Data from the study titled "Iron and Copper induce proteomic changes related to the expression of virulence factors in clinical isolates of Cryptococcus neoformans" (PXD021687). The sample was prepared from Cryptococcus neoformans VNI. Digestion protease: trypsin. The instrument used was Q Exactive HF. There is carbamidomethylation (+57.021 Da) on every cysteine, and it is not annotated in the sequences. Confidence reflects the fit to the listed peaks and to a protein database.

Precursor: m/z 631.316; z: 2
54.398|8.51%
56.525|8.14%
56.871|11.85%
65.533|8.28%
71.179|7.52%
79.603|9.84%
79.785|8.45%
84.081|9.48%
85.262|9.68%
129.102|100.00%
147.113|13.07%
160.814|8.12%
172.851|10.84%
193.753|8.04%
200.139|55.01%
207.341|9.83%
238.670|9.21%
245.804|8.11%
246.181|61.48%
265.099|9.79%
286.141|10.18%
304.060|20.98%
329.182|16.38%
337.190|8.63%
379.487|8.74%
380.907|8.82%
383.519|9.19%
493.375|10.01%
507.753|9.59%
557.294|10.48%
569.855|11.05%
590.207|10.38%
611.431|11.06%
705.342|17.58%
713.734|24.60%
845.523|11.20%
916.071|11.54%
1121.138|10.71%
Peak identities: 129.102 [y1-18]; 246.181 [y2]; 200.139 [b2]; 705.342 [y7]; 329.182 [b3]; 147.113 [y1]; 557.294 [b5]; 84.081 [immonium K-17]
Ranked matches:
#1 AKEEVTGGEDVK - good
Modifications: none | Chemical formula: C52H88N14O22 | Monoisotopic mass: 1260.6198 Da | Intensity explained: 48% | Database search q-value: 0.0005 | Taxon: Cryptococcus neoformans | Observed mass: 1260.617 Da